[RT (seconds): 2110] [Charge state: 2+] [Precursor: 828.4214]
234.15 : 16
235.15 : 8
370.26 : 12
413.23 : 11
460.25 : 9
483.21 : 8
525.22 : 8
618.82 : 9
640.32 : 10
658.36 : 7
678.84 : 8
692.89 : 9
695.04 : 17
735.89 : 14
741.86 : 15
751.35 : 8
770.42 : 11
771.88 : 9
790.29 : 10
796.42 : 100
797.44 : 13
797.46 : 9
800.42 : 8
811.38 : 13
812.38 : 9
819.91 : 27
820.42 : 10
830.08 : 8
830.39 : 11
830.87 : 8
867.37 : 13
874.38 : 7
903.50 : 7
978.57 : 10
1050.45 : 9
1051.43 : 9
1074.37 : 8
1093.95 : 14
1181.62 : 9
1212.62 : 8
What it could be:
#1 ADLSGM(ox)SGAKDLFISK, probable, 90%
Modified residues: oxidation on M6 | Chemical formula: C71H118N18O25S | Calculated mass: 1654.8236 Da | Explained intensity: 35% | Backbone bonds with an ion: 5 of 15 | Source protein: Leukocyte elastase inhibitor (SERPINB1, Q1JPB0) | Measured neutral mass: 1654.828 Da
Peak labels: 234.15 y2; 525.22 b11^2+; 678.84 y13^2+; 796.42 prec-CH4SO^2+; 819.91 prec-NH3^2+; 978.57 y9; 1212.62 y11

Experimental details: Source organism: Bos taurus. The sample: material: feces; setting: rewilded free-ranging herd, forest and coastal foraging; extract: microbial cell protein, in-gel tryptic digest. Proteolysis: trypsin. Tandem mass spectra were obtained on timsTOF Pro.